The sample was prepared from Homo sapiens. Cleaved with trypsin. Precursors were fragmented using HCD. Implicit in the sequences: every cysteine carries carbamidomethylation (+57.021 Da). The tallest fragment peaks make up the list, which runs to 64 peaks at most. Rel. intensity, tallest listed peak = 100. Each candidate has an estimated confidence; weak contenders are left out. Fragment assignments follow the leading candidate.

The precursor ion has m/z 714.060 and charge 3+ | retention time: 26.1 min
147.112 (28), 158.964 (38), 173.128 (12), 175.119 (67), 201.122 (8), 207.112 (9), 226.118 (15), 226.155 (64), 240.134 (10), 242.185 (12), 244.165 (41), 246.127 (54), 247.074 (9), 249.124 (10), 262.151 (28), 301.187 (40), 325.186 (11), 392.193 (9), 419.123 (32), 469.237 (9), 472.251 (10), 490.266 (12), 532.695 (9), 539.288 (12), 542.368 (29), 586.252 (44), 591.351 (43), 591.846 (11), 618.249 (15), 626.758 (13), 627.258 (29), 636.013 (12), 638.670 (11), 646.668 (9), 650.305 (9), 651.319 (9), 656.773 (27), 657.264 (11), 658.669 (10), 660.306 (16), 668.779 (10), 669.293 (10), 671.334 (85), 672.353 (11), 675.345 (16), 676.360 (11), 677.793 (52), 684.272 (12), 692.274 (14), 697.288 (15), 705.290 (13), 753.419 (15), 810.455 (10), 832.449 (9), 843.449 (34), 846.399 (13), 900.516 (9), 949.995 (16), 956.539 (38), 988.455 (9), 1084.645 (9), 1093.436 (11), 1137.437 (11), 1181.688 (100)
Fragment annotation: y1 +K at 147.112, y2 +P at 244.165, y3 +G at 301.187, y5 +LK at 542.368, y8 +EGD at 843.449, y9 +L at 956.539, y10 +K at 1084.645, y11 +P at 1181.688, y11++ at 591.351, y18++ at 949.995, b2 +IK at 242.185, b6 at 660.306, y2-H2O at 226.155, GDMD internal at 419.123
Peptide: IKGDMDISVPKLEGDLKGPK (very strong)
Modifications: none
Monoisotopic mass: 2139.1609 Da
From protein: Neuroblast differentiation-associated protein AHNAK (AHNAK, Q09666)
Protein's organism: Homo sapiens